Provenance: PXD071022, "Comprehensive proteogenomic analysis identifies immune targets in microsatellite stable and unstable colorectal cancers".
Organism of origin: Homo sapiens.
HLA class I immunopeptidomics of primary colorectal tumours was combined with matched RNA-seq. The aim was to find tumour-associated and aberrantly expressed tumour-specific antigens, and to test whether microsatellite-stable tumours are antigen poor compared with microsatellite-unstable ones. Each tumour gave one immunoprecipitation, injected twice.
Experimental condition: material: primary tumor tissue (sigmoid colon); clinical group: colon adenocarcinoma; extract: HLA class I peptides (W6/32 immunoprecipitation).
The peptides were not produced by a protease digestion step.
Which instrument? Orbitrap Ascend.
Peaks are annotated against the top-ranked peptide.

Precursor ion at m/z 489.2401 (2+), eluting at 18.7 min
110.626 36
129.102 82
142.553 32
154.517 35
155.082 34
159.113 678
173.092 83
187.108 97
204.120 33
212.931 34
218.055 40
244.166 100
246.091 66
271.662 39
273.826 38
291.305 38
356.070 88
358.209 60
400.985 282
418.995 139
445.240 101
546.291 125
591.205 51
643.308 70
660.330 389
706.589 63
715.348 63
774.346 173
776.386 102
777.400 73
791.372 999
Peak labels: y2 +PK = 244.166 | y3 +N = 358.209 | y4 +S = 445.240 | y5 +T = 546.291 | y6 +N = 660.330 | y7 +M = 791.372 | b2 +SV = 187.108 | y1-H2O = 129.102 | y6-NH3 = 643.308 | y7-NH3 = 774.346 | a2 = 159.113 | MN internal = 246.091
Assignment: SVMNTSNPK, probability 99%
Molecular formula: C39H68N12O15S; Intensity explained: 69%; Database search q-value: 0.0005; Protein: Probable phospholipid-transporting ATPase IIB (ATP9B, O43861); Residues: 359-367; Species: Homo sapiens; Measured neutral mass: 976.466 Da; Order not fixed by the main ion series: S1-V2, P8-K9